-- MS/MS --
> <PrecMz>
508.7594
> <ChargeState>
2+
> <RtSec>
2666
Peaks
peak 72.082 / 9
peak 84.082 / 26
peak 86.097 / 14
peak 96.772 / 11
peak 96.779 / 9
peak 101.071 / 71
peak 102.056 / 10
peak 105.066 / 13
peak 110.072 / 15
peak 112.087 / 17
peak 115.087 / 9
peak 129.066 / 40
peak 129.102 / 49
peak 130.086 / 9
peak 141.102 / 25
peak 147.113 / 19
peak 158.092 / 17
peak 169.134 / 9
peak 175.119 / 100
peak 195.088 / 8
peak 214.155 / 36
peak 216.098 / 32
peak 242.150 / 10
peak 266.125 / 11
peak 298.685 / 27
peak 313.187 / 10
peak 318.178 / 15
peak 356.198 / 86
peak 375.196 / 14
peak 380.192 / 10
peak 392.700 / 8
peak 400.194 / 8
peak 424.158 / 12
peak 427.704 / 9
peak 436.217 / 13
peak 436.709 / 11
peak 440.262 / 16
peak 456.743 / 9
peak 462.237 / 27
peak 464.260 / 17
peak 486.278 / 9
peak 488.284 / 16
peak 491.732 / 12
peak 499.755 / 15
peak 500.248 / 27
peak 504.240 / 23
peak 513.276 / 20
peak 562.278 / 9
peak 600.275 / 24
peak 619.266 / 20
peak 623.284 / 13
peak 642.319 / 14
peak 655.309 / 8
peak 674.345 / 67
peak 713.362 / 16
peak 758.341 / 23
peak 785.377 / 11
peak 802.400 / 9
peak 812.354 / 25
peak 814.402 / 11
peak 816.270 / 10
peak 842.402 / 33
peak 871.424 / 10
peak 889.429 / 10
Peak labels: {"y1 +R": 175.119, "y3 +AE": 375.196, "y4 +E": 504.240, "y5 +D": 619.266, "b1 +[+57.0215]-A": 129.066, "b2 +L": 242.150, "b4 +RD": 513.276, "b5 +E": 642.319, "b6 +A": 713.362, "b7 +E": 842.402, "y1-NH3": 158.092, "y6-NH3": 758.341, "y7-NH3": 871.424, "y7-NH3^2": 436.217, "a1": 101.071, "a2": 214.155, "a7": 814.402, "precursor-H2O^2": 499.755, "precursor-NH3^2": 500.248, "imm L/I": 86.097, "imm E": 102.056, "imm R-NH3": 112.087}
Top candidate: [+57.0215]-ALRDEAER 0.85
Mods: carbamidomethylation on the N-terminus; Molecular formula: C40H69N15O16; Theoretical neutral mass: 1015.5047 Da; Error: -0.4 ppm; Backbone bonds with an ion: 7 of 7; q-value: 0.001; Neutral mass: 1015.504 Da

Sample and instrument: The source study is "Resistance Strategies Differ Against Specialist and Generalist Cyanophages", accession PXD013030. The sample: organism: Synechococcus; treatment: cyanophage infection. The enzyme used for digestion was trypsin. Peptides were fragmented with HCD and the spectra were recorded on Q Exactive.